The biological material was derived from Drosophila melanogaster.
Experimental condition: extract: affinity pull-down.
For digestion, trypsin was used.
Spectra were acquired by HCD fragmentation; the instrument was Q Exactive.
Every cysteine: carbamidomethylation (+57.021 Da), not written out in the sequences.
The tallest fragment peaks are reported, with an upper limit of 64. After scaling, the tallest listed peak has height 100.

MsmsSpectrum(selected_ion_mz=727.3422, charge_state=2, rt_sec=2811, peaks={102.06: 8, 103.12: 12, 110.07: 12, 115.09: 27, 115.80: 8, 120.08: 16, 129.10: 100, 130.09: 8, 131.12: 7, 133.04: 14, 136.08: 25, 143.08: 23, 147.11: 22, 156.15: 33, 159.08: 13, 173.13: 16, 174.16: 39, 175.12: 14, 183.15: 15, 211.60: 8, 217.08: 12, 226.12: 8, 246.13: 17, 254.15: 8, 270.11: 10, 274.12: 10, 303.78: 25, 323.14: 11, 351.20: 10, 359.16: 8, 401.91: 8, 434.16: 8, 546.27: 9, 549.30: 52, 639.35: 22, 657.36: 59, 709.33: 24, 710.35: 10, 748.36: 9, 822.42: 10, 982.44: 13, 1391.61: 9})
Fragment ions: 147.11 (y1 +K) | 351.20 (y3 +GF) | 549.30 (y5 +PT) | 709.33 (y6 +C) | 822.42 (y7 +I) | 982.44 (y8 +C) | 143.08 (b2 +AA) | 359.16 (b4 +TD) | 129.10 (y1-H2O) | 130.09 (y1-NH3) | 226.12 (b3-H2O) | 115.09 (a2) | 120.08 (F immonium) | 133.04 (C(cam) immonium)
Match: AATDLCICPTGFK, 99%
Modifications: only the fixed ones | Elemental formula: C62H100N16O20S2 | Theoretical neutral mass: 1452.6741 Da | Share of listed intensity explained: 44% | Backbone bonds with an ion: 8 of 12 | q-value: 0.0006 | Measured neutral mass: 1452.670 Da | Residues the ladder does not order: T3-D4, P9-T10, G11-F12